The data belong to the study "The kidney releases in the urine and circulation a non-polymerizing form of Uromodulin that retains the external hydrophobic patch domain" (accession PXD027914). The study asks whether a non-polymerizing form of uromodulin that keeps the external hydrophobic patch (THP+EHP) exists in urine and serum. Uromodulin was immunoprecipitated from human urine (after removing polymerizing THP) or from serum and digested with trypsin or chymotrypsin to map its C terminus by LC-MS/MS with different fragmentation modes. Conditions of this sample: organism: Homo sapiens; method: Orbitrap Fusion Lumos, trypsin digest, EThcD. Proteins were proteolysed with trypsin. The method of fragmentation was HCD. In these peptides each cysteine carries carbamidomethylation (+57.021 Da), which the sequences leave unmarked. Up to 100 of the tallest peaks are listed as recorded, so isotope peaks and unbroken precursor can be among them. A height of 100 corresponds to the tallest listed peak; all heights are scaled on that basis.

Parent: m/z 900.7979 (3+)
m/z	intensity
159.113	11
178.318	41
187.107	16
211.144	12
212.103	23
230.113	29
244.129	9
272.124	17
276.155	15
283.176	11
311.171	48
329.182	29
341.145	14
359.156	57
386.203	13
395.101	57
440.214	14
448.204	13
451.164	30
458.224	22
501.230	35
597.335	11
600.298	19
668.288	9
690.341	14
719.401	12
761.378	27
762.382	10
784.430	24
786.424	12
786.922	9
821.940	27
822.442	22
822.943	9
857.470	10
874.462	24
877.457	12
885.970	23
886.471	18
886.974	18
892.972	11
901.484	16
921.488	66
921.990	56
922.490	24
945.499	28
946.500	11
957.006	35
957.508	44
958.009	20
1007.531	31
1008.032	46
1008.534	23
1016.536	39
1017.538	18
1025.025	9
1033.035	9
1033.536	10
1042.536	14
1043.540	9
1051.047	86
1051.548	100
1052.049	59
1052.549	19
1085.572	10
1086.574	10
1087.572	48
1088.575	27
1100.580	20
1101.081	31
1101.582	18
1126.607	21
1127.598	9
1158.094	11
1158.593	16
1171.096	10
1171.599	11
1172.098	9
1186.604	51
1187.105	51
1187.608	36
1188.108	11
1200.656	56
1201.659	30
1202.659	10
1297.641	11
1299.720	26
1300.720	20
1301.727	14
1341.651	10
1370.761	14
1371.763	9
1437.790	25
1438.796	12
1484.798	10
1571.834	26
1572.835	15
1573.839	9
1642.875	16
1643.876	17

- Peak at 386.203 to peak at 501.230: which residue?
  The peaks are 115.027 apart, matching aspartate (D) with residue mass 115.027.

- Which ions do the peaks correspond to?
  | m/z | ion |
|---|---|
| 159.113 | int SV-CO |
| 187.107 | int SV |
| 212.103 | b(2)-H2O |
| 230.113 | b(2) |
| 244.129 | int SVG |
| 272.124 | int VGD |
| 276.155 | y(2) |
| 311.171 | b(3)-H2O |
| 329.182 | b(3) |
| 359.156 | int SVGD |
| 386.203 | b(4) |
| 448.204 | y(4) |
| 501.230 | b(5) |
| 600.298 | b(6) |
| 690.341 | y(6) |
| 761.378 | y(7) |
| 762.382 | y(7) 13C |
| 786.424 | y(16) 2+ |
| 786.922 | y(16) 2+ 13C |
| 821.940 | y(17) 2+ |
| 822.442 | y(17) 2+ 13C |
| 822.943 | y(17) 2+ 13C2 |
| 874.462 | y(8) |
| 877.457 | y(18)-NH3 2+ |
| 885.970 | y(18) 2+ |
| 886.471 | y(18) 2+ 13C |
| 886.974 | y(18) 2+ 13C2 |
| 921.488 | y(19) 2+ |
| 921.990 | y(19) 2+ 13C |
| 922.490 | y(19) 2+ 13C2 |
| 945.499 | y(9) |
| 946.500 | y(9) 13C |
| 957.006 | y(20) 2+ |
| 957.508 | y(20) 2+ 13C |
| 958.009 | y(20) 2+ 13C2 |
| 1007.531 | y(21) 2+ |
| 1008.032 | y(21) 2+ 13C |
| 1008.534 | y(21) 2+ 13C2 |
| 1016.536 | y(10) |
| 1017.538 | y(10) 13C |
| 1042.536 | y(22)-NH3 2+ |
| 1051.047 | y(22) 2+ |
| 1051.548 | y(22) 2+ 13C |
| 1052.049 | y(22) 2+ 13C2 |
| 1052.549 | y(22) 2+ 13C3 |
| 1087.572 | y(11) |
| 1088.575 | y(11) 13C |
| 1100.580 | y(23) 2+ |
| 1101.081 | y(23) 2+ 13C |
| 1101.582 | y(23) 2+ 13C2 |
| 1158.094 | y(24) 2+ |
| 1158.593 | y(24) 2+ 13C |
| 1186.604 | y(25) 2+ |
| 1187.105 | y(25) 2+ 13C |
| 1187.608 | y(25) 2+ 13C2 |
| 1188.108 | y(25) 2+ 13C3 |
| 1200.656 | y(12) |
| 1201.659 | y(12) 13C |
| 1202.659 | y(12) 13C2 |
| 1299.720 | y(13) |
| 1300.720 | y(13) 13C |
| 1301.727 | y(13) 13C2 |
| 1370.761 | y(14) |
| 1371.763 | y(14) 13C |
| 1484.798 | y(15) |
| 1571.834 | y(16) |
| 1572.835 | y(16) 13C |
| 1573.839 | y(16) 13C2 |
| 1642.875 | y(17) |
| 1643.876 | y(17) 13C |

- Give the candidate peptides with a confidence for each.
  1. [+43.0058]-VSVGDVSTAAQASNAVLAAAIANKGDEK (confidence 85%)

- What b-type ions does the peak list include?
  b2, b3, b4, b5 and b6.

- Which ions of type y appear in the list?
  y2, y4, y6, y7, y8, y9, y10, y11, y12, y13, y14, y15, y16, y17, y18, y19, y20, y21, y22, y23, y24 and y25.

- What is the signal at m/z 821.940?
  That's y(17) 2+ at m/z 821.940, in other words the last 17 residues (ASNAVLAAAIANKGDEK), charge 2+.